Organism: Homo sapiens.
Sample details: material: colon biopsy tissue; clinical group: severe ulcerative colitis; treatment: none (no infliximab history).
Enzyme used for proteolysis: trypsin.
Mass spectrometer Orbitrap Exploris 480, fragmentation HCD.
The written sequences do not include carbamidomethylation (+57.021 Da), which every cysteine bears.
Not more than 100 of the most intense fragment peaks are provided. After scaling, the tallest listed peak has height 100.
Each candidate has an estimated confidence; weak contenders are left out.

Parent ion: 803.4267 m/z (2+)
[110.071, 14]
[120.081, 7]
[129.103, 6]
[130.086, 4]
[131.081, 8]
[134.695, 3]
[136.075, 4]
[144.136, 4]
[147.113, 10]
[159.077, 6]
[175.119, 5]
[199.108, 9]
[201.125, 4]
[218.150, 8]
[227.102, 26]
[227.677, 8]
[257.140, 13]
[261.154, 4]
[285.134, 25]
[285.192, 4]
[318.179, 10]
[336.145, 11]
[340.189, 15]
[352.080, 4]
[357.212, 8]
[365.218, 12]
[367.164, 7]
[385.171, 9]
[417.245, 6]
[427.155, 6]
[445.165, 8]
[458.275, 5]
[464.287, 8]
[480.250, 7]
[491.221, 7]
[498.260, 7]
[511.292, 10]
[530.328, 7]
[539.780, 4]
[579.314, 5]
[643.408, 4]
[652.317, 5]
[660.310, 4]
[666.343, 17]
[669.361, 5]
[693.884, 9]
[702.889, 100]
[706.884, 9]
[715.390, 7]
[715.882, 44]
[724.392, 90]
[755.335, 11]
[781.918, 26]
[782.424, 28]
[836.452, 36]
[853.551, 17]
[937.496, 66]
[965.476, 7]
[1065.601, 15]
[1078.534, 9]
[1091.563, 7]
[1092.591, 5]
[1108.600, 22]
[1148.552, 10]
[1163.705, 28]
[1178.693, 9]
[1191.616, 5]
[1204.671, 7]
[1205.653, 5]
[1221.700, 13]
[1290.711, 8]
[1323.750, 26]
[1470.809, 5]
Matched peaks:
- y1 +K, 147.113
- y2 +A, 218.150
- y3 +F, 365.218
- y4 +V, 464.287
- y5 +D, 579.314
- y6 +S, 666.343
- y8 +GI, 836.452
- y9 +T, 937.496
- y10 +K[Carbamyl], 1108.600
- y13++ +PEL, 724.392
- b2 +SA, 159.077
- b4 +PE, 385.171
- b5 +L, 498.260
- b6 +K[Carbamyl], 669.361
- y1-H2O, 129.103
- y1-NH3, 130.086
- y2-NH3, 201.125
- y10-NH3, 1091.563
- y13-H2O++, 715.390
- y13-NH3++, 715.882
- b4-H2O, 367.164
- b5-H2O, 480.250
- a2, 131.081
- int(PE-CO), 199.108
- int(PE), 227.102
- int(LK[Carbamyl]), 285.192
- int(VFA), 318.179
- int(PEL), 340.189
- immonium F, 120.081
Hits:
1. SAPELK[Carbamyl]TGISDVFAK, probable
Modified residues: carbamylation on K6; Precursor error: -1.3 ppm; Share of listed intensity explained: 47%; Backbone bonds with an ion: 11 of 14; Source protein: Nucleolin (NCL, P19338); Location: 319-333; Observed mass: 1604.839 Da; Residues whose order the peaks leave open: S1-A2, P3-E4, G8-I9